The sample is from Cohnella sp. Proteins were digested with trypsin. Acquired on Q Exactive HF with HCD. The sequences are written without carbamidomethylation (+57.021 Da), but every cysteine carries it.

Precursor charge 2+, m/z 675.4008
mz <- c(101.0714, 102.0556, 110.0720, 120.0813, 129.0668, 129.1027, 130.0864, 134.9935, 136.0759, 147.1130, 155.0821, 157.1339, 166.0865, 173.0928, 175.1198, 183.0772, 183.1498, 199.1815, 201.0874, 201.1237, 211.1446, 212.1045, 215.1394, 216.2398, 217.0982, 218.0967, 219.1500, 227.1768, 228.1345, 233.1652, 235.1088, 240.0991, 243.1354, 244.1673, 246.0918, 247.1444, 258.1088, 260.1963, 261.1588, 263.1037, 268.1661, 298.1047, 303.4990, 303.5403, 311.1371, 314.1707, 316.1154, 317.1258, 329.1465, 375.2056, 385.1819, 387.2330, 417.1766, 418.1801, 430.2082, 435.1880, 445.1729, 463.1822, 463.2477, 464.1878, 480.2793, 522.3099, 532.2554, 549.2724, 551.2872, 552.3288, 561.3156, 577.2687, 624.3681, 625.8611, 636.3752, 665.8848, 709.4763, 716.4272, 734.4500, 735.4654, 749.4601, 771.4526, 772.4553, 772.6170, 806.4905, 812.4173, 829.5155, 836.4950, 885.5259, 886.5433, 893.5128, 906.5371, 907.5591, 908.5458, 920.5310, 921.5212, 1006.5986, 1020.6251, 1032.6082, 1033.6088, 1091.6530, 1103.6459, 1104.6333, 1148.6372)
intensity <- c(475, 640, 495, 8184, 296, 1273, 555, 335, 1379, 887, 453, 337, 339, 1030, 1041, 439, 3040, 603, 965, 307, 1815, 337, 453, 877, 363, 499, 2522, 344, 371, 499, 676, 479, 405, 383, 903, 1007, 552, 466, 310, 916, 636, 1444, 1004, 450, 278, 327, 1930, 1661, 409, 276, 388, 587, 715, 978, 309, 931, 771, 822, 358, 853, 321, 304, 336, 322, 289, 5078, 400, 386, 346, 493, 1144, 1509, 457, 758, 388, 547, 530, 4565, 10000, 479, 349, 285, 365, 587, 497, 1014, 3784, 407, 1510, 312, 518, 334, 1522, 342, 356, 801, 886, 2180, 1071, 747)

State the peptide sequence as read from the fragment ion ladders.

With a charge of 2+, the precursor at m/z 675.4008 amounts to 1348.787 Da as a neutral molecule.

The y-ion series, read from the C-terminus, with a start of 19.018 (water plus a proton):
y1 147.1130: +128.0952 = K
y2 260.1963: +113.0833 = L/I
y4 480.2793: +220.0830 = a gap consistent with G + Y
y? 636.3752: +156.0959 = a gap consistent with R, or G + V
y? 749.4601: +113.0849 = L/I
y? 836.4950: +87.0349 = S
y? 893.5128: +57.0178 = G
y? 1006.5986: +113.0858 = L/I
y? 1103.6459: +97.0473 = P
Last y ion to MH+: 246.15 = a gap consistent with F + V

b ions, from the N-terminus, starting at a proton (1.007):
b2 247.1444: +246.1371 = a gap consistent with F + V
b? 771.4526: +524.3082 = a gap of unknown composition

Given the precursor mass, the b ion at 771.4526 and the y ion at 636.3752 break bonds that are 57.03 apart: G
Given the precursor mass, the b ion at 771.4526 and the y ion at 480.2793 break bonds that are 99.07 apart: V

The steps fix <246.1371>PLGSLGV<220.0830>LK, where a mass stands for residues that they leave open. L = Leu or Ile.

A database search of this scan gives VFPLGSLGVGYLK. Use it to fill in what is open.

VF accounts for the 246.1371 gap (calc. 246.137).
GY accounts for the 220.0830 gap (calc. 220.085).
Its calculated mass is 1348.775 Da, and the precursor gives 1348.787.

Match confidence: very high, 99%
What each peak is: {"120.0813": "imm. F", "552.3288": "y11(2+)", "771.4526": "b8", "893.5128": "y9", "219.1500": "a2", "1103.6459": "y11", "1006.5986": "y10", "136.0759": "imm. Y", "129.1027": "y1-18", "636.3752": "y6", "247.1444": "b2", "147.1130": "y1", "268.1661": "internal-PLG", "836.4950": "y8", "130.0864": "y1-17", "749.4601": "y7", "625.8611": "y12(2+)", "260.1963": "y2", "463.2477": "y4-17", "480.2793": "y4"}